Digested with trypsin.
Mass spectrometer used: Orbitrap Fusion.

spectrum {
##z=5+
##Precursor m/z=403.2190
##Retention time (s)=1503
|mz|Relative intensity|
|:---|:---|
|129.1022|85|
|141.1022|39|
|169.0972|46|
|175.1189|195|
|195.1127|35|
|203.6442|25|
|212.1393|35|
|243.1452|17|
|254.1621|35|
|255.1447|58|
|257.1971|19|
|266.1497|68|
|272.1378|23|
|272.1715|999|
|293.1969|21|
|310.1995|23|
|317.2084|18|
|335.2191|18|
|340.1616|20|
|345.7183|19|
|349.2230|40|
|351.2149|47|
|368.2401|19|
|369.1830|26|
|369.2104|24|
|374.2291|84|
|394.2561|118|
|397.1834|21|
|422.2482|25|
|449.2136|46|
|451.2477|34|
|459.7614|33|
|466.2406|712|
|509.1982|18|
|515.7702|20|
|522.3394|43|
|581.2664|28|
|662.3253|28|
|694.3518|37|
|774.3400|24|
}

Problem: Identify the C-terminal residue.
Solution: Arginine, written R.

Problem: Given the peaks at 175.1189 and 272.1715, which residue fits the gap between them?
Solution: The interval measures 97.0526 and matches proline (P), residue mass 97.0528.

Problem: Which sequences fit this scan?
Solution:
- KKPPAPAGNGELDPPRDPR (confidence 99%)

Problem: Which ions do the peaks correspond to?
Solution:
- 175.1189: y1 +R
- 272.1715: y2 +P
- 369.2104: y6++
- 257.1971: b2 +KK
- 129.1022: b2++
- 522.3394: b5 +PPA
- 310.1995: b6++ +P
- 345.7183: b7++ +A
- 374.2291: b8++ +G
- 459.7614: b10++ +NG
- 254.1621: y2-H2O
- 255.1447: y2-NH3
- 422.2482: b9-H2O++
- 451.2477: b10-NH3++
- 515.7702: b11-NH3++
- 141.1022: internal PA-CO
- 169.0972: internal PA
- 195.1127: internal PP
- 266.1497: internal PPA
- 272.1378: internal RD
- 340.1616: internal PAGN
- 351.2149: internal PPR
- 397.1834: internal PAGNG
- 466.2406: internal DPPR

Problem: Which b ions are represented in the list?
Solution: b2, b5, b6, b7, b8 and b10.